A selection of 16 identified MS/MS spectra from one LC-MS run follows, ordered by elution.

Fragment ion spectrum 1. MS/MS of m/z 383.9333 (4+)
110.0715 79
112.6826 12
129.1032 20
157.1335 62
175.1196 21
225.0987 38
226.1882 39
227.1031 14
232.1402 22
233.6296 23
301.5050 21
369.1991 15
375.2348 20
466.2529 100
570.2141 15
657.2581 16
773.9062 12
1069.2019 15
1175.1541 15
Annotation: y4+ (466.2529), imm. H (110.0715), a2+ (157.1335), int. SH (225.0987), y4++ (233.6296), y2+ (232.1402), y1+ (175.1196), y3+ (369.1991), int. PE (227.1031)
Best candidate: AISHSEESPEPHGR
How sure: good
Also possible: none found
Elemental formula: C63H97N21O24
Cleavages seen: 4 of 13

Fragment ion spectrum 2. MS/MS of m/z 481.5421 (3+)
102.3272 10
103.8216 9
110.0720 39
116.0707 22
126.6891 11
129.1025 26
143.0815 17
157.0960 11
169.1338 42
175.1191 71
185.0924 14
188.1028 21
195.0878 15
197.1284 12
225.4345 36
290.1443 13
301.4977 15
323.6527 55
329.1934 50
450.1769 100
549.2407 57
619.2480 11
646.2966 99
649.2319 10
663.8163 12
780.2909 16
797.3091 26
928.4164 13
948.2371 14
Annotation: y3+ (450.1769), y5+ (646.2966), y1+ (175.1191), y4+ (549.2407), y5++ (323.6527), int. PV-CO (169.1338), imm. H (110.0720), b8+ (797.3091), a2+ (188.1028), b8-NH3+ (780.2909), int. GH (195.0878), y2+ (290.1443), int. PV (197.1284)
Best candidate: NTGHQSGDPVC(cam)DR
How sure: good
Also possible: none found
Elemental formula: C55H87N21O23S
Cleavages seen: 5 of 12
Protein: Acyl-ACP desaturase (OGH68_32470, A0ABY6III7)

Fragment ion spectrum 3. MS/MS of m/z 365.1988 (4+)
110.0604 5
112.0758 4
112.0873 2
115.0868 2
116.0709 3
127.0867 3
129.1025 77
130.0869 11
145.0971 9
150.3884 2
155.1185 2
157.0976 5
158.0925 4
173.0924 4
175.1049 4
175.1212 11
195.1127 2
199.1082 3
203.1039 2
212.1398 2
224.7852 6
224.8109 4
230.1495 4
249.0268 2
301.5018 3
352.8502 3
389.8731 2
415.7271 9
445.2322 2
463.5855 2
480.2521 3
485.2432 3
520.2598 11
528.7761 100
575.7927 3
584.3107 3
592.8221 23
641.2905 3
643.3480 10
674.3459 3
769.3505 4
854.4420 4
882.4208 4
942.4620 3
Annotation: y8++ (528.7761), y9++ (592.8221), y8-NH3++ (520.2598), y1+ (175.1212), y10++ (643.3480), y6++ (415.7271), a2+ (145.0971), b2+ (173.0924), int. PEREEQ (769.3505), int. TK (230.1495), y1-NH3+ (158.0925), y8+++ (352.8502), y5+ (674.3459), y7++ (480.2521), y9-NH3++ (584.3107), y7-NH3+ (942.4620), int. PEREE (641.2905), int. TK-H2O (212.1398), imm. R-NH3 (112.0873), int. TT (203.1039)
Best candidate: ATTKPEREEQLR
How sure: firm
Also possible: none found
Elemental formula: C60H104N20O22
Cleavages seen: 7 of 11

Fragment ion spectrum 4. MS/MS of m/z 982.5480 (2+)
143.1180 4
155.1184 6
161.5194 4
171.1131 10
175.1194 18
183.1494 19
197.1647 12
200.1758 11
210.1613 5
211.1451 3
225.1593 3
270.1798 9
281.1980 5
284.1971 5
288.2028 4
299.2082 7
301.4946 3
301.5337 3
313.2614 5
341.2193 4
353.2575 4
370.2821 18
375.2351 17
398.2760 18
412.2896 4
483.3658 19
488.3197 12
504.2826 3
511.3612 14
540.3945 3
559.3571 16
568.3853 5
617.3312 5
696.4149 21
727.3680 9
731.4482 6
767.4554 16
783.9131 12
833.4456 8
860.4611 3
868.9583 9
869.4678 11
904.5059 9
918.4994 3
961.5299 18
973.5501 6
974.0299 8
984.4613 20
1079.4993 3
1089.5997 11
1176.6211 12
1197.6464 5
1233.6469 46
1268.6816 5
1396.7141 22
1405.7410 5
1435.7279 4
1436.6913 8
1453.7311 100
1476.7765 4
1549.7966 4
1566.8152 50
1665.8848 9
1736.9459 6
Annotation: y14+ (1453.7311), y15+ (1566.8152), y12+ (1233.6469), y13+ (1396.7141), y6+ (696.4149), a5+ (483.3658), a4+ (370.2821), y9+ (961.5299), b4+ (398.2760), y1+ (175.1194), y3+ (375.2351), y7+ (767.4554), y5+ (559.3571), b5+ (511.3612), y11+ (1176.6211), y4+ (488.3197), y15++ (783.9131), y17++ 13C (869.4678), y10+ (1089.5997), a2+ (200.1758), int. VA (171.1131), y16+ (1665.8848), y17++ (868.9583), y8+ (904.5059), y14++ (727.3680), int. VAV (270.1798), y16++ (833.4456), y14-NH3+ (1436.6913), p-NH3++ (974.0299), b3+ (299.2082), y17+ (1736.9459), b7+ (731.4482), p-H2O++ (973.5501), b2-H2O+ (210.1613), int. AVI (284.1971), b12+ (1197.6464), b13+ (1268.6816), b6+ (568.3853), y12++ (617.3312), b14+ (1405.7410), b3-H2O+ (281.1980), y14-H2O+ (1435.7279), b15+ (1476.7765), int. AVIG (341.2193), y15-NH3+ (1549.7966), y2+ (288.2028), int. VA-CO (143.1180), b2-NH3+ (211.1451), y18++ (918.4994), y17-NH3++ (860.4611)
Best candidate: KVAVIGYGSQGHAHALSLR
How sure: firm
Also possible: none found
Elemental formula: C87H142N28O24
Cleavages seen: 18 of 18
Protein: Ketol-acid reductoisomerase (NADP(+)) (ilvC, A0ABY6IF96)

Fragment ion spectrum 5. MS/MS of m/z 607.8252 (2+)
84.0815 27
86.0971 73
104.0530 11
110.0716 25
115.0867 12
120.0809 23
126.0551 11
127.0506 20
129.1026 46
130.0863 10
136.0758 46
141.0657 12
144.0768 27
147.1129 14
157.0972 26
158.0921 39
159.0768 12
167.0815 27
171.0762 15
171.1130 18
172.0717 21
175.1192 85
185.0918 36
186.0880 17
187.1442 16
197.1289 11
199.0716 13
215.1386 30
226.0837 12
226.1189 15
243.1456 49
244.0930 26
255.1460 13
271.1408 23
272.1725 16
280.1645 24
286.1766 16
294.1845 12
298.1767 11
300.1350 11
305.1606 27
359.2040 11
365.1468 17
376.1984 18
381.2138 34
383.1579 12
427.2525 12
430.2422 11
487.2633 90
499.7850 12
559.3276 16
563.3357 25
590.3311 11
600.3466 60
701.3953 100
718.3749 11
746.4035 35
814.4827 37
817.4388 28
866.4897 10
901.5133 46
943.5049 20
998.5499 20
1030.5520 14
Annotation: y7+ (701.3953), y5+ (487.2633), y1+ (175.1192), imm. L/I (86.0971), y6+ (600.3466), y9+ (901.5133), y1-NH3+ (158.0921), y8+ (814.4827), int. PSL-H2O (280.1645), y2+ (272.1725), b2-H2O+ (199.0716), y2-NH3+ (255.1460), y10++ (499.7850), b4-H2O+ (383.1579), y4+ (430.2422), int. PSL (298.1767), y3+ (359.2040)
Best candidate: ESPSLTLGASPR
How sure: firm
Also possible: none found
Elemental formula: C51H87N15O19
Cleavages seen: 10 of 11
Protein: MoxR family ATPase (OGH68_13705, A0ABY6I616)

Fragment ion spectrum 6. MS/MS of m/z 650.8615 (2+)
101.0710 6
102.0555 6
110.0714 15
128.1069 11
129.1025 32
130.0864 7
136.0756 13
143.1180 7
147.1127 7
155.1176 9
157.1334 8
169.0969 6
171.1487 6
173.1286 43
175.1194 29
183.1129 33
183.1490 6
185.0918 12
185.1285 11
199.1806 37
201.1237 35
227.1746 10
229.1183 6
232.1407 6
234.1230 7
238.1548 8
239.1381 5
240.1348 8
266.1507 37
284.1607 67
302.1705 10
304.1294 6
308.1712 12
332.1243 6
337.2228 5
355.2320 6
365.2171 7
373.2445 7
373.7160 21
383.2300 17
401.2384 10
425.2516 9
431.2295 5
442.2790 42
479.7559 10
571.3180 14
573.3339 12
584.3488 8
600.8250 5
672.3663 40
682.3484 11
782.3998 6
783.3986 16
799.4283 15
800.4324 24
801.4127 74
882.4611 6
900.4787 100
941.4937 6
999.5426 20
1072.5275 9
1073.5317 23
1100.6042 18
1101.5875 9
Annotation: y8+ (900.4787), y7+ (801.4127), b3-H2O+ (284.1607), a2+ (173.1286), y4+ (442.2790), y6+ (672.3663), b2+ (201.1237), b2-H2O+ (183.1129), y1+ (175.1194), y9+ (999.5426), y10+ (1100.6042), b4-H2O+ (383.2300), y7-H2O+ (783.3986), y5+ (571.3180), b3+ (302.1705), b4+ (401.2384), y4-NH3+ (425.2516), a4+ (373.2445), imm. E (102.0555), int. VE (229.1183), y2+ (232.1407), y8-H2O+ (882.4611)
Best candidate: VTTVVETEPLGR
How sure: firm
Also possible: none found
Elemental formula: C56H97N15O20
Cleavages seen: 9 of 11
Protein: Nucleotidyltransferase family protein (OGH68_16590, A0ABY6I9R4)

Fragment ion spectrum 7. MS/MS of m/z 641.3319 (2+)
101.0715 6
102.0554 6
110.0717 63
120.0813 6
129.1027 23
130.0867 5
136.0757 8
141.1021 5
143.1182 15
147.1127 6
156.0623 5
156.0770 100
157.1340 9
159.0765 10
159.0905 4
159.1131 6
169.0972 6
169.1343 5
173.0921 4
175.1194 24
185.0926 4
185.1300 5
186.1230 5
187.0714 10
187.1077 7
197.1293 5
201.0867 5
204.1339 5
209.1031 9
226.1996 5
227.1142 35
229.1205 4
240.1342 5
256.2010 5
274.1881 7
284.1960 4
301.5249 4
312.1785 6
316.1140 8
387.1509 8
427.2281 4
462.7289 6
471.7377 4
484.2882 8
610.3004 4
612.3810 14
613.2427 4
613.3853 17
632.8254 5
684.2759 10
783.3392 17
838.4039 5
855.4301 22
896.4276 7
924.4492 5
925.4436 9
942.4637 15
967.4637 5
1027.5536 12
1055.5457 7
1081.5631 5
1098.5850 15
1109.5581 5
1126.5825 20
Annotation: y1+ (156.0770), imm. H (110.0717), y2+ (227.1142), b8+ (855.4301), b11+ (1126.5825), a11+ (1098.5850), b9+ (942.4637), a10+ (1027.5536), y2-H2O+ (209.1031), int. IA-CO (157.1340), b9-NH3+ (925.4436), int. RDVI (484.2882), b10+ (1055.5457), b9-H2O++ (462.7289), a1+ (101.0715), b9-H2O+ (924.4492), int. IA (185.1300), b11-NH3+ (1109.5581), b8-NH3+ (838.4039), p-NH3++ (632.8254), y4+ (427.2281), b9++ (471.7377), b6-NH3+ (610.3004)
Best candidate: QGARDVIDSIAH
How sure: good
Also possible: none found
Elemental formula: C53H88N18O19
Cleavages seen: 4 of 11
Protein: Porphobilinogen deaminase (hemC, A0ABY6I6J3)
Probable second peptide in the scan: DAEALVAYC(cam)DR (2+), giving y1+ (175.1194), b2+ (187.0714), b3+ (316.1140), b4+ (387.1509), y4+ (613.2427), y5+ (684.2759), y6+ (783.3392), y7+ (896.4276), y8+ (967.4637)

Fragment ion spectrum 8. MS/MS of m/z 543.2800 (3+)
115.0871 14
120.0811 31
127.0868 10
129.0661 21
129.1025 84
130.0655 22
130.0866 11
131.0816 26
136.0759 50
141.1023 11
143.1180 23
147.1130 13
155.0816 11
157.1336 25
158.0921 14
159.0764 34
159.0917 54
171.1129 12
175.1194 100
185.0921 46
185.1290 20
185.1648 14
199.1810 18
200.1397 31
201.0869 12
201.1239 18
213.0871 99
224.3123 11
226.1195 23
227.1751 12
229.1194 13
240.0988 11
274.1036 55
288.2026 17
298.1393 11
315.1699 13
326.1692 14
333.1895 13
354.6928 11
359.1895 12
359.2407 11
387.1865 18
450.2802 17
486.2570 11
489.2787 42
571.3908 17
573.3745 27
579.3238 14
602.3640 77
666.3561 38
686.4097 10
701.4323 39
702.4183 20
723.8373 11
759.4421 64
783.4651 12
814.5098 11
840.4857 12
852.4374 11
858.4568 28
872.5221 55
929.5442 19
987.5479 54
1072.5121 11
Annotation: y1+ (175.1194), imm. W (159.0917), imm. Y (136.0759), y5+ (666.3561), imm. F (120.0811), y3+ (450.2802), y1-NH3+ (158.0921), y4+ (579.3238), y6+ (852.4374), b2-H2O+ (240.0988), y8+ (1072.5121)
Best candidate: EQGLKGYWSEFKR
How sure: firm
Also possible: none found
Elemental formula: C75H110N20O21
Cleavages seen: 6 of 12

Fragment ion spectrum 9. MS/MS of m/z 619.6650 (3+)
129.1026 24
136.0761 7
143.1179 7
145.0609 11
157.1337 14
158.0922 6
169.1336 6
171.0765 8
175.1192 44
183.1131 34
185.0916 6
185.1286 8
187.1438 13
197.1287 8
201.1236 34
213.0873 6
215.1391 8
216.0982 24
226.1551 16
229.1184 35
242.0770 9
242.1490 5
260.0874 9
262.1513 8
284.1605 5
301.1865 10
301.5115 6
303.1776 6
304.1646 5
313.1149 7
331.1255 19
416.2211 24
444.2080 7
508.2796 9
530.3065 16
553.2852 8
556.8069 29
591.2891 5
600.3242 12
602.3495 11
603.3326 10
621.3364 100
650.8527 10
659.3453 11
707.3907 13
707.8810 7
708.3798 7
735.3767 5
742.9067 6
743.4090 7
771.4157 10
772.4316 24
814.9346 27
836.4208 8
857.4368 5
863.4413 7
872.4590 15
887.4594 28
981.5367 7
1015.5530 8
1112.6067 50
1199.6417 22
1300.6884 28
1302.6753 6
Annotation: y9+ (1112.6067), y1+ (175.1192), b2+ (229.1184), a2+ (201.1236), y9++ (556.8069), y7+ (887.4594), y11+ (1300.6884), y15++ (814.9346), y6+ (772.4316), int. SGA (216.0982), y10+ (1199.6417), int. DSGA (331.1255), int. PK (226.1551), y4+ (530.3065), int. AI-CO (157.1337), int. IT-CO (187.1438), y12++ (707.3907), y10++ (600.3242), int. SG (145.0609), y5+ (659.3453), y11++ (650.8527), y14++ (771.4157), int. DSG-H2O (242.0770), int. DSG (260.0874), y8++ (508.2796), int. IT-H2O (197.1287), int. IT (215.1391), int. AI (185.1286), y8+ (1015.5530), y13++ 13C (743.4090), b5+ (444.2080), y16-H2O++ (863.4413), y2+ (303.1776), y1-NH3+ (158.0922), int. SP (185.0916), y13++ (742.9067), int. LQ (242.1490)
Best candidate: LDSGAITSPKDLENLQR
How sure: firm
Also possible: none found
Elemental formula: C78H133N23O29
Cleavages seen: 14 of 16
Protein: C4-type zinc ribbon domain-containing protein (OGH68_10120, A0ABY6IJV6)

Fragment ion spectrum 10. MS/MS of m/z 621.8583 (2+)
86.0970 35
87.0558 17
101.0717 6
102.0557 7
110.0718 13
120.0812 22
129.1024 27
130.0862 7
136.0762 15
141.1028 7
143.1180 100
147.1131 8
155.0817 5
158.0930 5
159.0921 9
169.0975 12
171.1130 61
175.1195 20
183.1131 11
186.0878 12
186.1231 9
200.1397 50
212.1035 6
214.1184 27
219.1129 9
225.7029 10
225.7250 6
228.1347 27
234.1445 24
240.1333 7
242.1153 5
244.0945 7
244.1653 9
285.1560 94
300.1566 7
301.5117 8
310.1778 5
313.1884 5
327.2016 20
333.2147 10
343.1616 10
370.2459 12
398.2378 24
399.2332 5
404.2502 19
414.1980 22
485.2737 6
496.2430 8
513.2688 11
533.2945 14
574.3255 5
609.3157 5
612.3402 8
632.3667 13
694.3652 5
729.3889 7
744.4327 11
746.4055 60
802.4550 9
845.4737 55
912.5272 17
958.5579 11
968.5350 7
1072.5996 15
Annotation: a2+ (143.1180), b3+ (285.1560), b2+ (171.1130), y7+ (746.4055), y8+ (845.4737), int. NL-CO (200.1397), imm. L/I (86.0970), y1-H2O+ (129.1024), int. VN (214.1184), int. NL (228.1347), b4+ (398.2378), y2+ (234.1445), int. NVEA (414.1980), int. VNL (327.2016), y4+ (404.2502), imm. N (87.0558), y10+ (1072.5996), y5+ (533.2945), y6+ (632.3667), a4+ (370.2459), y9+ (958.5579), int. NVE (343.1616), y3+ (333.2147), int. VN-CO (186.1231), y1+ (147.1131), int. VEA (300.1566), y1-NH3+ (130.0862), imm. E (102.0557), int. VNV (313.1884)
Best candidate: AVNLVNVEAVSK
How sure: firm
Also possible: none found
Elemental formula: C54H95N15O18
Cleavages seen: 10 of 11
Protein: ABC-F family ATP-binding cassette domain-containing protein (OGH68_14550, A0ABY6I6E9)

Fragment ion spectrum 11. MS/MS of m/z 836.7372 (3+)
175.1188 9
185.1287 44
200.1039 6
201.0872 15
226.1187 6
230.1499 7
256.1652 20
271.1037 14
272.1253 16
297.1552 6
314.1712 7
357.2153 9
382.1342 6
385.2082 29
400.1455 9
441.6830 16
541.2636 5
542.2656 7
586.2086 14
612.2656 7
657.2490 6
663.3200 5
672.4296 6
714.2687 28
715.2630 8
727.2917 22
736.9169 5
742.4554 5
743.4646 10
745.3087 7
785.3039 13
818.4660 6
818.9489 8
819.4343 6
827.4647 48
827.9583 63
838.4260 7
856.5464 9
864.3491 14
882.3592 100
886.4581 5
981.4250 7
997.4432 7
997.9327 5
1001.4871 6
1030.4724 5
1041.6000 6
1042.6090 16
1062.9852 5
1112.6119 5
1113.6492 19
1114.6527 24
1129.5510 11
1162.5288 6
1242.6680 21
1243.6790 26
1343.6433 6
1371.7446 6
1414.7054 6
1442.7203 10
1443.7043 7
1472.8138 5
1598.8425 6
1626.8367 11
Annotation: y9+ (882.3592), b2+ (185.1287), b4+ (385.2082), y7+ (714.2687), b3+ (256.1652), y9++ (441.6830), int. AAE (272.1253), y5+ (586.2086), y9-H2O+ (864.3491), y2+ (271.1037), y8+ (785.3039), b15+ (1626.8367), a4+ (357.2153), y3+ (400.1455), y19-NH3++ (997.4432), int. AEI (314.1712), y10+ (981.4250), int. PAG (226.1187), int. AGA (200.1039), a15+ (1598.8425), y3-H2O+ (382.1342), y6+ (657.2490), int. PAGA (297.1552), y22++ (1162.5288)
Best candidate: IAAEIQDETDRLTAVPAGAGEEDH
How sure: good
Also possible: none found
Elemental formula: C104H166N30O42
Cleavages seen: 11 of 23
Protein: DUF7455 domain-containing protein (OGH68_27805, A0ABY6ID09)

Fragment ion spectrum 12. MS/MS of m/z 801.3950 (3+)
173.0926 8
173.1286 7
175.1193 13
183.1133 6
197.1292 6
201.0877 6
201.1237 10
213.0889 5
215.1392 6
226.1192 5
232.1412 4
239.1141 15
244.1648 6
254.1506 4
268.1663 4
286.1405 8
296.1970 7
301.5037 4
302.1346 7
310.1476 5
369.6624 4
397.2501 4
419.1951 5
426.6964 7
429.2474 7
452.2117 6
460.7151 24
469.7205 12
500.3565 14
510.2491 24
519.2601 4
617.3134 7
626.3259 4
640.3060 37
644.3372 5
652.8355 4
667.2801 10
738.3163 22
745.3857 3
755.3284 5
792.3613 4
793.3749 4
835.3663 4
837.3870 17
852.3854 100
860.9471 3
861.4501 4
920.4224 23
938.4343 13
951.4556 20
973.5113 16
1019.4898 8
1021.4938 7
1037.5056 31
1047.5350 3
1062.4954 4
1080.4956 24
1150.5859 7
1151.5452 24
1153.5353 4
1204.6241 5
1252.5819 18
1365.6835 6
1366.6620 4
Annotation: y8+ (852.3854), y6+ (640.3060), b11+ (1037.5056), b10-H2O++ (460.7151), y10+ (1080.4956), b11-H2O++ (510.2491), b10-H2O+ (920.4224), b8+ (738.3163), y9+ (951.4556), y12+ (1252.5819), b9+ (837.3870), b2+ (239.1141), y1+ (175.1193), b10+ (938.4343), b10++ (469.7205), int. VT (201.1237), b7+ (667.2801), b11-H2O+ (1019.4898), int. TA (173.0926), y8++ (426.6964), b13-H2O++ (617.3134), int. TAE (302.1346), b12+ (1150.5859), int. VT-CO (173.1286), int. VT-H2O (183.1133), int. VP (197.1292), int. LT (215.1392), int. AE (201.0877), y7+ (755.3284), int. PD (213.0889), b9++ (419.1951), b3+ (310.1476), b13++ (626.3259), y10-H2O+ (1062.4954), b11++ (519.2601), b8++ (369.6624), b14-H2O++ (652.8355), y2+ (232.1412), y8-NH3+ (835.3663)
Best candidate: THAADGNAVTVLTAEVPDSTGYGR
How sure: firm
Also possible: none found
Elemental formula: C101H160N30O38
Cleavages seen: 16 of 23
Protein: Bifunctional protein GlmU (glmU, A0ABY6I6D9)

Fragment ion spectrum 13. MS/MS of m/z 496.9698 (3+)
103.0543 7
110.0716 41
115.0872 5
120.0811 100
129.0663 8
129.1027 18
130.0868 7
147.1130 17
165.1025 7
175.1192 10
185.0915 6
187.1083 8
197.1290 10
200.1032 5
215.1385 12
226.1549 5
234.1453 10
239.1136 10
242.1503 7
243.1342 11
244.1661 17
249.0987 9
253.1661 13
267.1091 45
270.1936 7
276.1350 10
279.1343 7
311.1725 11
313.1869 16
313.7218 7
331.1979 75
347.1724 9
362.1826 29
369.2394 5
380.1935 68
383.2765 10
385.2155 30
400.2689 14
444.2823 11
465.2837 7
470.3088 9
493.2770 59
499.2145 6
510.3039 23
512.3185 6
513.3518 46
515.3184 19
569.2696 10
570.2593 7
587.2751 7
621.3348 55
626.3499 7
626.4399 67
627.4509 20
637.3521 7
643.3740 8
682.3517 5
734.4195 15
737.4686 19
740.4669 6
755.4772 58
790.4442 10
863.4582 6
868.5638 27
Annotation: b3+ (380.1935), y5+ (626.4399), b4+ (493.2770), y6+ (755.4772), b5+ (621.3348), y4+ (513.3518), b2+ (267.1091), imm. H (110.0716), b3-H2O+ (362.1826), y7+ (868.5638), y6-H2O+ (737.4686), y1-H2O+ (129.1027), y2+ (244.1661), y1+ (147.1130), b6+ (734.4195), y3+ (400.2689), int. EI-CO (215.1385), int. EI (243.1342), b5++ (311.1725), int. LLR (383.2765), a2+ (239.1136), b2-H2O+ (249.0987), y1-NH3+ (130.0868), y5++ (313.7218), a4+ (465.2837), int. LQ (242.1503), int. LR (270.1936), int. ELLR (512.3185), b7+ (863.4582), y2-H2O+ (226.1549), y6-H2O++ (369.2394)
Best candidate: HEILQLELLRPK
How sure: firm
Also possible: none found
Elemental formula: C68H117N19O18
Cleavages seen: 10 of 11
Probable second peptide in the scan: QSQTAALFQALPSK (3+), giving y2+ (234.1453), y3+ (331.1979), y4+ (444.2823), y5+ (515.3184), b6+ (587.2751), y6+ (643.3740), y7+ (790.4442)

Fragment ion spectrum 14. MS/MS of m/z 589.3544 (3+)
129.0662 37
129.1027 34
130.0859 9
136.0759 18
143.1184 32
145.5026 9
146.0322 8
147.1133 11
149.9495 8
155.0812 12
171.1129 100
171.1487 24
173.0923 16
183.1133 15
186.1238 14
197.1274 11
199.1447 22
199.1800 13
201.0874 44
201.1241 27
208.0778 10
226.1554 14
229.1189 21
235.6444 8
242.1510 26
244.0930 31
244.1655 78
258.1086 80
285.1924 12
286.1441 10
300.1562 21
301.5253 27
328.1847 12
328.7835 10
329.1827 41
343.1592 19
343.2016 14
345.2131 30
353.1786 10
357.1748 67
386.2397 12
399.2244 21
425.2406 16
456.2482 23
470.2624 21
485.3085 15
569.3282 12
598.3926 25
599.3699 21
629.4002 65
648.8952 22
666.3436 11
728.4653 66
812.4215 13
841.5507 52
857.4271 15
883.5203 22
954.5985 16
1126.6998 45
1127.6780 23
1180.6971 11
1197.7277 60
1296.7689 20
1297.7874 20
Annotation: b2+ (171.1129), int. GAE (258.1086), y2+ (244.1655), int. GAEV (357.1748), y7+ (728.4653), y6+ (629.4002), y12+ (1197.7277), y8+ (841.5507), y11+ (1126.6998), int. AE (201.0874), int. GA (129.0662), y1-H2O+ (129.1027), a2+ (143.1184), int. AGD (244.0930), y3+ (345.2131), int. VT (201.1241), b3+ (242.1510), int. VV-CO (171.1487), int. VV (199.1447), y13++ (648.8952), p++ (883.5203), b5+ (470.2624), int. EV (229.1189), int. AEV (300.1562), int. AEVV (399.2244), y12++ (599.3699), y13+ (1296.7689), int. VAGD (343.1592), int. AE-CO (173.0923), int. VT-H2O (183.1133), y2-H2O+ (226.1554), int. GK (186.1238), b9+ (812.4215), b6+ (569.3282), int. GKVT (386.2397), int. VGK (285.1924), y3-NH3+ (328.1847), y12-NH3+ (1180.6971), y1+ (147.1133), b4-H2O+ (353.1786), y1-NH3+ (130.0859)
Best candidate: IGAEVVAGDILVGKVTPK
How sure: firm
Also possible: none found
Elemental formula: C80H140N20O24
Cleavages seen: 12 of 17
Protein: DNA-directed RNA polymerase subunit beta (rpoB, A0ABY6IC83)

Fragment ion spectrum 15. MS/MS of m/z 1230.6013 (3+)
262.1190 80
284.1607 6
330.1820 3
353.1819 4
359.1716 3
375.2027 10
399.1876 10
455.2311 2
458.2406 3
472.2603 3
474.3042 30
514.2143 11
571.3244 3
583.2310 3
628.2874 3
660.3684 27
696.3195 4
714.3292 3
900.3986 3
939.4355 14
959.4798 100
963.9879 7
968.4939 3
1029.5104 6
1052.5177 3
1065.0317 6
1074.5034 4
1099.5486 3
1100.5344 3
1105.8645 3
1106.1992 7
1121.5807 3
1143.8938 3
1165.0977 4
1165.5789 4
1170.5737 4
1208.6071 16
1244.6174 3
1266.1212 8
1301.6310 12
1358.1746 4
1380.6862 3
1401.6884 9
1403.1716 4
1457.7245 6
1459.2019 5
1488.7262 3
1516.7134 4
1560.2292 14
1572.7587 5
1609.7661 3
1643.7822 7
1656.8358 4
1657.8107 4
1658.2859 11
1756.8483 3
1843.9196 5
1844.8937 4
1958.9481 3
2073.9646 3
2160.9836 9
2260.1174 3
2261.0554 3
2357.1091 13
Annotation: y9+ (959.4798), b2+ (262.1190), y4+ (474.3042), y6+ (660.3684), y24++ (1208.6071), y31++ (1560.2292), y26++ (1301.6310), int. PVSDD (514.2143), y33++ (1658.2859), int. PVSD (399.1876), b3+ (375.2027), y28++ (1401.6884), y25++ (1266.1212), y19++ (963.9879), y33+++ 13C (1106.1992), y21++ (1065.0317), y20++ (1029.5104), int. PVS (284.1607), y29++ (1459.2019), y16+ (1656.8358), y30++ (1516.7134), y10+ (1074.5034), y23++ (1165.0977), y11-NH3+ (1170.5737), y27++ (1358.1746), y32++ (1609.7661), y22++ (1121.5807), b5+ (571.3244), y12+ (1244.6174), y14+ (1488.7262), y33+++ (1105.8645), b4+ (472.2603), b4-NH3+ (455.2311)
Best candidate: FNLPVSDDSLADSSLAMGGRPAPFGLDPSDADTVVR
How sure: firm
Also possible: none found
Elemental formula: C159H249N43O56S
Cleavages seen: 23 of 35

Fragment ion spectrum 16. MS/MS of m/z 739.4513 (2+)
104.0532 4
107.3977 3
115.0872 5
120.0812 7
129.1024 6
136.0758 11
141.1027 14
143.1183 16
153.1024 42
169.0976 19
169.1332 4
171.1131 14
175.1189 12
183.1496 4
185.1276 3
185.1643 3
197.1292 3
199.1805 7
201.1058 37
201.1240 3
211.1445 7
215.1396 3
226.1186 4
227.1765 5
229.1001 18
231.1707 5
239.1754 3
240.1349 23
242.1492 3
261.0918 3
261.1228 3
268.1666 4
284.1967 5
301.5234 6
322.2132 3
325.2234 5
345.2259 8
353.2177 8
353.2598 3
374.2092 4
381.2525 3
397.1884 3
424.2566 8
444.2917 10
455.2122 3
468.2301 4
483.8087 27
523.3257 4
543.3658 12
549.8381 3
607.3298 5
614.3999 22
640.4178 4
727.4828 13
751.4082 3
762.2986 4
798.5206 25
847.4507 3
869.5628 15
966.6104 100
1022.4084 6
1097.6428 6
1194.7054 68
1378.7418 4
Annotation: y10+ (966.6104), y12+ (1194.7054), b2-H2O+ (153.1024), int. PM-CO (201.1058), y10++ (483.8087), y8+ (798.5206), int. PAA (240.1349), y6+ (614.3999), int. PA (169.0976), int. PM (229.1001), a2+ (143.1183), y9+ (869.5628), b2+ (171.1131), int. PA-CO (141.1027), y7+ (727.4828), y5+ (543.3658), y1+ (175.1189), y4+ (444.2917), y3+ (345.2259), int. PAAL (353.2177), int. PAALA (424.2566), int. IP (211.1445), int. LI-CO (199.1805), y11+ (1097.6428), b3+ (284.1967), int. LI (227.1765), int. PAALAV (523.3257), int. IP-CO (183.1496), imm. M (104.0532), int. PMPAA (468.2301), int. AL (185.1276), b4+ (381.2525), int. PMPA (397.1884)
Best candidate: GLIPMPAALAVVGLR
How sure: firm
Also possible: none found
Elemental formula: C68H120N18O16S
Cleavages seen: 12 of 14

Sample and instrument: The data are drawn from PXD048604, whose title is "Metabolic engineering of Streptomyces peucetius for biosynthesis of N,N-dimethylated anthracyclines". The origin of the sample is Streptomyces peucetius subsp. caesius. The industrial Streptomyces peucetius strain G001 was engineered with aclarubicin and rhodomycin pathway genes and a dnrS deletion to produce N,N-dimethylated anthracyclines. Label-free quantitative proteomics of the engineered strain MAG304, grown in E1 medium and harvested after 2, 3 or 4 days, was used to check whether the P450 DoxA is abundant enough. Protein cleavage by trypsin. Instrument: Q Exactive HF (fragmentation by HCD).